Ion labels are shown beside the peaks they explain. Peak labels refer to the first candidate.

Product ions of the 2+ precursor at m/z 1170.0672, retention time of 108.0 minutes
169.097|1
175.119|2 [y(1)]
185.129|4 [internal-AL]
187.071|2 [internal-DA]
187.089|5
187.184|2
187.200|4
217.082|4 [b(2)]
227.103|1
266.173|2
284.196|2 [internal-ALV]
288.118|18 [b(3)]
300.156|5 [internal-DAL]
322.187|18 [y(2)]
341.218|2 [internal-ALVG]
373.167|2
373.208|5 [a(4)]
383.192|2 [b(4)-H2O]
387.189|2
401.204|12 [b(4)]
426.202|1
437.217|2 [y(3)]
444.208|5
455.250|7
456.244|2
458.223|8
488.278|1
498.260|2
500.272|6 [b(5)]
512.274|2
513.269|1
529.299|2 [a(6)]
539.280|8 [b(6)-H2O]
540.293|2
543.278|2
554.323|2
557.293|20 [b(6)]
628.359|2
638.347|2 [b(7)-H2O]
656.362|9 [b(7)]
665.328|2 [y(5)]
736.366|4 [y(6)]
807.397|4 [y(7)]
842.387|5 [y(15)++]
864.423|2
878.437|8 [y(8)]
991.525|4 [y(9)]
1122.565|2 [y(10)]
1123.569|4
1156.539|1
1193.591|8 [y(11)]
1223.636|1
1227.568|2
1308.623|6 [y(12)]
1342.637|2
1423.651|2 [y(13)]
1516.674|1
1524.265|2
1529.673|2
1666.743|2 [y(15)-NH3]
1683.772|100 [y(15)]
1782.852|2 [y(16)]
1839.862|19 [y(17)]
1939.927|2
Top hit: TDALVGVPYDDAMIAAAVEDFR
Certainty: 99%
Other possibilities: n/a
PTMs: none
Chemical formula: C103H159N25O35S
Calculated monoisotopic mass: 2338.1151 Da
Backbone bonds with an ion: 18 of 21
Taxon: Paracoccus denitrificans

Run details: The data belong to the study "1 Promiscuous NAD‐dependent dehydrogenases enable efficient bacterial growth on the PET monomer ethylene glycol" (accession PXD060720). Species sampled: Paracoccus denitrificans SD1. Recorded for this sample: material: cells. Digestion was done with trypsin. Spectra were acquired by HCD fragmentation; the instrument was Orbitrap Exploris 480.